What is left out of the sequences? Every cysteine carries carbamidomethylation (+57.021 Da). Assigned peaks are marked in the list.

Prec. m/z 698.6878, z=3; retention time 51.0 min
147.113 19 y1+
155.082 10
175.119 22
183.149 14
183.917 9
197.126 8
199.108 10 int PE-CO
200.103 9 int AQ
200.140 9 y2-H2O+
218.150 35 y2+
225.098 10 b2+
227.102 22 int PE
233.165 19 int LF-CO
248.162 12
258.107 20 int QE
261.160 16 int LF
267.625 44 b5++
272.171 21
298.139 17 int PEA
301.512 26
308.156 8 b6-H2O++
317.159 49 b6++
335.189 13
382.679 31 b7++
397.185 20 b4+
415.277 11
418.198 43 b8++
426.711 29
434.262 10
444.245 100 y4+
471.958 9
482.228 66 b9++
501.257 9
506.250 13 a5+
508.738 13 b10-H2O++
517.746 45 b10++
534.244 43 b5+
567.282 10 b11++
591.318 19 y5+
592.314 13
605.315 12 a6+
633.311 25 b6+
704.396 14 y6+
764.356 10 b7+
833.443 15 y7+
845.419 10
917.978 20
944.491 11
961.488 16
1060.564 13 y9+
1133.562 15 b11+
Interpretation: HSTAHVMAQAVQELFPEAK (prob. 99%)
Mods: none
Molecular formula: C92H144N26O28S
Theoretical neutral mass: 2093.0364 Da
Explained intensity: 74%
Organism: Streptomyces peucetius

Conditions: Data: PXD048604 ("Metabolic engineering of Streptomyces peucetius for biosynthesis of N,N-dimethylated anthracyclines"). Sampled organism(s): Streptomyces peucetius subsp. caesius. The digest was prepared with trypsin. Fragmentation was carried out by HCD, with Q Exactive HF as the instrument.